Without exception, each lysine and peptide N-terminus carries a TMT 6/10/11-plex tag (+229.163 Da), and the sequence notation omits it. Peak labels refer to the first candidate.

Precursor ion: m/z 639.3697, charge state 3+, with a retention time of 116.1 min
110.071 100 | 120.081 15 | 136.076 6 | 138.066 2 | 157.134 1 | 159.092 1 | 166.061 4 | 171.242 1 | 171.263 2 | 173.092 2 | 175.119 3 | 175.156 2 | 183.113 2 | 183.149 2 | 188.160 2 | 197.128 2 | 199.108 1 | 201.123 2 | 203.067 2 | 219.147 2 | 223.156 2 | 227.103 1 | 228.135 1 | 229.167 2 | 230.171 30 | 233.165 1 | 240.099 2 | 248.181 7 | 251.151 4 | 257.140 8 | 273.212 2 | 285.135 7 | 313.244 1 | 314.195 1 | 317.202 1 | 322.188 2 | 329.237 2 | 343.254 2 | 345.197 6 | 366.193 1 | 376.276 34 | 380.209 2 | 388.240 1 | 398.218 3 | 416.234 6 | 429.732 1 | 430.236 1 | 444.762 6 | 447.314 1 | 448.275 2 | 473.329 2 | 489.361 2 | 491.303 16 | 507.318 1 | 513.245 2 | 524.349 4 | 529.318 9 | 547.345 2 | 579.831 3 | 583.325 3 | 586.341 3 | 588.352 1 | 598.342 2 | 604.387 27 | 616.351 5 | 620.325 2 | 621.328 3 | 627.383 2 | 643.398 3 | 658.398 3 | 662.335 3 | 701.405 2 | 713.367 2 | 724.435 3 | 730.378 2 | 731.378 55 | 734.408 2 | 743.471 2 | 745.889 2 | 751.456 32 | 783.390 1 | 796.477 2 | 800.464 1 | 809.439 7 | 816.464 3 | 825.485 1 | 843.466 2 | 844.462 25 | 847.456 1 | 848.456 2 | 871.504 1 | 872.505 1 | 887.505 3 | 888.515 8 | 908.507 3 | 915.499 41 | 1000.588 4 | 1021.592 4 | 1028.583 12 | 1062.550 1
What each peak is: y(1) +K at 376.276; y(2) +N[Deamidated] at 491.303; y(3) +L at 604.387; y(4) +F at 751.456; y(5) +H at 888.515; y(5) 2+ at 444.762; b(1) +D at 345.197; b(2) +A at 416.234; b(3) +L at 529.318; b(4) +S at 616.351; b(5) +D at 731.378; b(6) +L at 844.462; b(7) +A at 915.499; b(8) +L at 1028.583; b(9) 2+ +H at 583.325; b(4)-H2O at 598.342; b(5)-H2O at 713.367; a(1) at 317.202; a(2) at 388.240; a(4) at 588.352; a(6) at 816.464; a(7) at 887.505; a(8) at 1000.588; int LS-H2O at 183.113; int LS at 201.123; int SD at 203.067; int LH-CO at 223.156; int LH at 251.151; int HF-CO at 257.140; int HF at 285.135; int ALH at 322.188; int LHF at 398.218; int HFLN[Deamidated] at 513.245; H immonium at 110.071; F immonium at 120.081; intact tag at 230.171
Peptide matches:
#1 DALSDLALHFLN[Deamidated]K [confident]
PTMs: deamidation on N12; Elemental formula: C82[13C]8H144N18[15N]2O25; Precursor error: +2.7 ppm; Share of listed intensity explained: 78%; Bond coverage: 12 of 12; Source protein: T-complex protein 1 subunit delta (CCT4, P50991); Residues: 307-319; Taxon: Homo sapiens; Observed mass: 1915.087 Da; Stretches of unproven order: none

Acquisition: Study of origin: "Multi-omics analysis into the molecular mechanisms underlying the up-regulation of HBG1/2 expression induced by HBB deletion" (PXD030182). The sample is from Homo sapiens. The sample: strain: HUDEP2; material: cells; mixed conditions: wild type and HBB knockout. Proteins were proteolysed with trypsin. Acquisition details: instrument LTQ Orbitrap, fragmentation HCD.